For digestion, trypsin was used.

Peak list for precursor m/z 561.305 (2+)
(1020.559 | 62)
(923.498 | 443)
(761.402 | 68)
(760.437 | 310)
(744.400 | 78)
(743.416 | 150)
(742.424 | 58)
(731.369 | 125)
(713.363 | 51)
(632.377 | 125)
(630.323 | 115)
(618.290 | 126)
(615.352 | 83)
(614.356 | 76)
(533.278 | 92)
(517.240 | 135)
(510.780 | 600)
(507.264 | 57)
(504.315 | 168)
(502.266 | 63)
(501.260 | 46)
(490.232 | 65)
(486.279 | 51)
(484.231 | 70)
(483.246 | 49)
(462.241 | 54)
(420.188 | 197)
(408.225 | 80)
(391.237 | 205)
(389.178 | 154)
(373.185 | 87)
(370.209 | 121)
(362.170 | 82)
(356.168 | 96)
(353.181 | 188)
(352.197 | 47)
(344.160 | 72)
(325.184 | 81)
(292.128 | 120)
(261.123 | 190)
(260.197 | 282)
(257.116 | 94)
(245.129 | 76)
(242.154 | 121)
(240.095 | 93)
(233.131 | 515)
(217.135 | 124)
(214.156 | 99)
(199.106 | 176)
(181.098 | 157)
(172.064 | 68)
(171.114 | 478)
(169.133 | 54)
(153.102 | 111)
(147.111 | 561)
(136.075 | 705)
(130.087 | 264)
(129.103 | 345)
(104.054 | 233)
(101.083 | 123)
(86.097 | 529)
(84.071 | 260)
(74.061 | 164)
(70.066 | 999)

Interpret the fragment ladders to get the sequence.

The precursor at m/z 561.305, charge 2+, has a neutral mass of 1120.595 Da.

y ions, from the C-terminus, starting at water plus a proton (19.018):
y1 147.111: +128.093 = K
y2 260.197: +113.086 = L/I
y3 391.237: +131.040 = M
y4 504.315: +113.078 = L/I
y5 632.377: +128.062 = Q
y6 760.437: +128.060 = Q
y7 923.498: +163.061 = Y
y8 1020.559: +97.061 = P
From the end of the y ladder to the whole peptide (MH+): 101.04 = T

The b series is read from the N-terminus and starts from a proton (1.007):
b2 199.106: +198.099 = perhaps P + T (order unknown)
b3 362.170: +163.064 = Y
b4 490.232: +128.062 = Q
b5 618.290: +128.058 = Q
b6 731.369: +113.079 = L/I
Subtracting water and the last b ion from MH+: 372.22 = residues not identified by this step

The matching peptide is TPYQQLMIK; 1120.595 Da is its calculated mass. Caveat: nothing in these steps tells L from I.

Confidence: 99%
Assigned peaks: imm(P) (70.066); a_1 (74.061); imm(L/I) (86.097); imm(M) (104.054); y_1-H2O (129.103); y_1-NH3 (130.087); imm(Y) (136.075); y_1 (147.111); a_2 (171.114); b_2-H2O (181.098); b_2 (199.106); LM-CO internal (217.135); PY-CO internal (233.131); LM internal (245.129); y_2 (260.197); PY internal (261.123); YQ internal (292.128); b_3-H2O (344.160); b_3 (362.170); QQL internal (370.209); QLM internal (373.185); PYQ internal (389.178); y_3 (391.237); YQQ internal (420.188); QLMI internal (486.279); b_4 (490.232); y_8-NH3^2 (502.266); y_4 (504.315); y_8^2 (510.780); PYQQ internal (517.240); YQQL internal (533.278); y_5-NH3 (615.352); b_5 (618.290); PYQQL internal (630.323); y_5 (632.377); b_6-H2O (713.363); b_6 (731.369); y_6-NH3 (743.416); y_6 (760.437); y_7 (923.498); y_8 (1020.559)